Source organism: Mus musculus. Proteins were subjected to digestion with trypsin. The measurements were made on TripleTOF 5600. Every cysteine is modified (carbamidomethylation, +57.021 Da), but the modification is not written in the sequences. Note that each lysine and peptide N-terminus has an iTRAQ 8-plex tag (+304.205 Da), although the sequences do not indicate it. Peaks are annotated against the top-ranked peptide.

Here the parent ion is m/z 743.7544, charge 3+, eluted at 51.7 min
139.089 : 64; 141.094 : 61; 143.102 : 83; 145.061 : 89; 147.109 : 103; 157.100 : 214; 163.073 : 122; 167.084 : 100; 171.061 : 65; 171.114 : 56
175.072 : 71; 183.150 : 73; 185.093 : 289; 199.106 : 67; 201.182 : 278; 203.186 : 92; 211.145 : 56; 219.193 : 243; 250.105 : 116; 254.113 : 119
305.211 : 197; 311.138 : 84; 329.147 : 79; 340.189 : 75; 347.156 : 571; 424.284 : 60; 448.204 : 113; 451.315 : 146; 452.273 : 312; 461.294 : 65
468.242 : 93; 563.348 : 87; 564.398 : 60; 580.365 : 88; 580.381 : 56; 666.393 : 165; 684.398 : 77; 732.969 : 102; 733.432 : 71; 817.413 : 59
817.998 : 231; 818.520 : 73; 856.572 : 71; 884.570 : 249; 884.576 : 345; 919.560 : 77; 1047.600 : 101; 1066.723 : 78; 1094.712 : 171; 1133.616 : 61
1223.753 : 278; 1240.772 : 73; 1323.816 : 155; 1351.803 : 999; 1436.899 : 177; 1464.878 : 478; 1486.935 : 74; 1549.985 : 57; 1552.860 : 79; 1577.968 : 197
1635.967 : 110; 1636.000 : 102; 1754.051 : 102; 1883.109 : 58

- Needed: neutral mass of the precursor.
  Take the m/z, subtract 1.00728, multiply what remains by 3, and you get 2228.241 Da.

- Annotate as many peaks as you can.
  y2 163.073, y3 250.105, y4 347.156, y5 448.204, b1 452.273, b2 884.576, b4 1094.712, b5 1223.753, b6 1351.803, b7 1464.878, b7^2+ 732.969, b8 1577.968, b9^2+ 817.998, b11 1883.109, y2-18 145.061, y4-18 329.147, a1 424.284, a2 856.572, a4 1066.723, a6 1323.816, a7 1436.899, a8 1549.985, internal-SS 175.072, internal-TP 199.106, internal-PIEQ 468.242, intact tag 305.211

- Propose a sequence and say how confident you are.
  FKPIEQLLGFTPSSG (prob. 0.99)

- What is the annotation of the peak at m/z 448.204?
  For m/z 448.204, the assignment is y5: the last 5 residues (TPSSG), charge 1+.